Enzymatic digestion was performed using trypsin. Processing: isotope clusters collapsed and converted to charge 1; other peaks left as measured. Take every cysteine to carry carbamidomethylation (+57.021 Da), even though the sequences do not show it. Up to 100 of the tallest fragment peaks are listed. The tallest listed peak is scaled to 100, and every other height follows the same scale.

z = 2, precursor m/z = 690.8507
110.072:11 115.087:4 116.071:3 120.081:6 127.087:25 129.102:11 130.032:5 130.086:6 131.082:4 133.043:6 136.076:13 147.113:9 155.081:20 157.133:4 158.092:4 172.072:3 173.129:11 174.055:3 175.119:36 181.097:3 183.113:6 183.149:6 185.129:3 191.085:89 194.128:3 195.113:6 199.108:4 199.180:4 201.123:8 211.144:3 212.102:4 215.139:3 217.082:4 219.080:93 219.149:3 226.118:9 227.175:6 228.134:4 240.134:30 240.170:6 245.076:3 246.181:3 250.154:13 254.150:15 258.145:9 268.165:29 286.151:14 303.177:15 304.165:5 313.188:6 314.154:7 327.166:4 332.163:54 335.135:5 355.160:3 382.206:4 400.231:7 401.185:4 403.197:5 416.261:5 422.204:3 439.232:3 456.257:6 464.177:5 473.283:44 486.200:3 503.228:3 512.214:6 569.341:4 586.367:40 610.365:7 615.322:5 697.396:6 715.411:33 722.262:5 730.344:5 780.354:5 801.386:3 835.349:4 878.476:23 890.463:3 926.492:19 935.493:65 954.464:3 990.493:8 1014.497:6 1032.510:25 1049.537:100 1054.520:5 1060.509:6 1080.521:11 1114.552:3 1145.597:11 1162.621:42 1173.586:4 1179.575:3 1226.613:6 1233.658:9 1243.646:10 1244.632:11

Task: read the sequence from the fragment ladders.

The precursor sits at m/z 690.8507 with charge 2+, so the neutral mass is 1379.687 Da.

Beginning at water plus a proton (19.018), read the y ions from the C-terminus:
y1 175.119: +156.101 = R
y2 303.177: +128.058 = Q
y3 416.261: +113.084 = L/I
y4 473.283: +57.022 = G
y5 586.367: +113.084 = L/I
y6 715.411: +129.044 = E
y7 878.476: +163.065 = Y
y8 935.493: +57.017 = G
y9 1049.537: +114.044 = N
y10 1162.621: +113.084 = L/I
y11 1233.658: +71.037 = A
From the last y ion to the intact peptide (MH+): 147.04 = M(+15.99)

The b ladder begins at 1.007 (a proton) and is read from the N-terminus:
b2 219.080: +218.073 = a gap (could be A + M(+15.99), or M + S, in either order)
b3 332.163: +113.083 = L/I
b5 503.228: +171.065 = a gap (could be G + N, in either order)

The matched peptide is M(ox)ALNGYEIGIQR, calculated mass 1379.687 Da. These steps cannot tell L from I.

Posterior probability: 99%
Peak identities:
- 175.119: y1
- 303.177: y2
- 416.261: y3
- 473.283: y4
- 586.367: y5
- 715.411: y6
- 878.476: y7
- 935.493: y8
- 1049.537: y9
- 1162.621: y10
- 1233.658: y11
- 219.080: b2
- 332.163: b3
- 503.228: b5
- 158.092: y1-NH3
- 286.151: y2-NH3
- 456.257: y4-NH3
- 569.341: y5-NH3
- 697.396: y6-H2O
- 1032.510: y9-NH3
- 1145.597: y10-NH3
- 155.081: b2-CH4SO
- 268.165: b3-CH4SO
- 314.154: b3-H2O
- 382.206: b4-CH4SO
- 439.232: b5-CH4SO
- 486.200: b5-NH3
- 1060.509: b10-H2O
- 191.085: a2
- 157.133: internal AL-CO
- 172.072: internal NG
- 185.129: internal AL
- 228.134: internal LN
- 335.135: internal NGY
- 464.177: internal NGYE
- 136.076: imm. Y